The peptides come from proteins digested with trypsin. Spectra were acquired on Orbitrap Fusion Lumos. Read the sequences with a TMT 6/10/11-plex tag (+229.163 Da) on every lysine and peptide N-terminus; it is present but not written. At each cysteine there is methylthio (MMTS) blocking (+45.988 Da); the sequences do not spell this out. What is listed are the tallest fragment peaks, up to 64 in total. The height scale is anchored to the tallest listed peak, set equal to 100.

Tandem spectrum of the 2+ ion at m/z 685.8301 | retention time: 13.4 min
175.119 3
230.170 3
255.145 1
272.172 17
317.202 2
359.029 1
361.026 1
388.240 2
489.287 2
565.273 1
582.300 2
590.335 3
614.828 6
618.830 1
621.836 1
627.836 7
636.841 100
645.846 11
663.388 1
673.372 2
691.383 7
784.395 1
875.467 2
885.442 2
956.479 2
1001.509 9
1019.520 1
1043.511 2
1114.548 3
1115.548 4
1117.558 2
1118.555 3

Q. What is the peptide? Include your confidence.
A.
* SATTTPSGS[Phospho]PR - 98%

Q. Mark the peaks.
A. y1+ = 175.12 | intact tag = 230.17 | y2-NH3+ = 255.15 | y2+ = 272.17 | b1+ = 317.20 | b2+ = 388.24 | b3+ = 489.29 | y6-H3PO4+ = 582.30 | b4+ = 590.34 | parent-H3PO4++ = 636.84 | a5+ = 663.39 | b5-H2O+ = 673.37 | b5+ = 691.38 | y8-H3PO4+ = 784.40 | b7+ = 875.47 | y9-H3PO4+ = 885.44 | y10-H3PO4+ = 956.48 | b9-H3PO4+ = 1001.51